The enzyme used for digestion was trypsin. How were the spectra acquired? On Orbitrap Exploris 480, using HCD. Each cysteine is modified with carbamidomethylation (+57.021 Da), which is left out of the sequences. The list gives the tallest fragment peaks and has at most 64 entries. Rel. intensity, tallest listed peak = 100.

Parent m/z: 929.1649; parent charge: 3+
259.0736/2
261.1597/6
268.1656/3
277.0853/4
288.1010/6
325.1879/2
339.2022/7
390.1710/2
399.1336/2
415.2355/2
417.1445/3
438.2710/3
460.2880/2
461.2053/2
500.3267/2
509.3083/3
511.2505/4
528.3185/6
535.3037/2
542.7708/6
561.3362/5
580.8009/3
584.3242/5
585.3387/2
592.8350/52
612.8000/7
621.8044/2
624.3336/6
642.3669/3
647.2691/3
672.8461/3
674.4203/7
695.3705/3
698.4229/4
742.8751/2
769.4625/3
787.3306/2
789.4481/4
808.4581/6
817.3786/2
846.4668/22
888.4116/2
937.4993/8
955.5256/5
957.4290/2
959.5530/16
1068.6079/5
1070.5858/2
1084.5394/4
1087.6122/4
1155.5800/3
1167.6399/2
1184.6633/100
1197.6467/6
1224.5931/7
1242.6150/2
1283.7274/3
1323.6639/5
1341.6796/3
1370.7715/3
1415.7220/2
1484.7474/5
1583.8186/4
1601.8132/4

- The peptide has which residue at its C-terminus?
  R, arginine.

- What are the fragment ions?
  259.0736 internal-EM(+15.99)-H2O | 261.1597 b(2) | 268.1656 internal-LPG | 277.0853 internal-EM(+15.99) | 325.1879 internal-VPQ | 339.2022 internal-PQL | 390.1710 internal-LEM(+15.99) | 415.2355 b(4) | 438.2710 internal-VPQL | 460.2880 y(4) | 461.2053 internal-ALEM(+15.99) | 500.3267 a(5) | 509.3083 internal-PGIGLA | 511.2505 internal-PQLGD | 528.3185 b(5) | 535.3037 y(10)-H2O 2+ | 561.3362 y(5) | 584.3242 y(11)-NH3 2+ | 585.3387 b(6) | 592.8350 y(11) 2+ | 624.3336 internal-PQLGDI | 642.3669 y(12) 2+ | 674.4203 y(6) | 698.4229 b(7) | 769.4625 b(8) | 789.4481 y(7) | 846.4668 y(8) | 955.5256 b(10) | 959.5530 y(9) | 1068.6079 b(11) | 1070.5858 y(10)-NH3 | 1087.6122 y(10) | 1167.6399 y(11)-NH3 | 1184.6633 y(11) | 1197.6467 b(12) | 1283.7274 y(12) | 1370.7715 y(13) | 1415.7220 b(14) | 1484.7474 b(15)-H2O | 1583.8186 b(16)-H2O | 1601.8132 b(16)

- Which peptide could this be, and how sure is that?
  FLPGIGLADALEM(+15.99)ASVPQLGDITTAIR
Confidence: high, 99%

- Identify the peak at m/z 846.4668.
  m/z 846.4668 = y(8); the last 8 residues (GDITTAIR), charge 1+.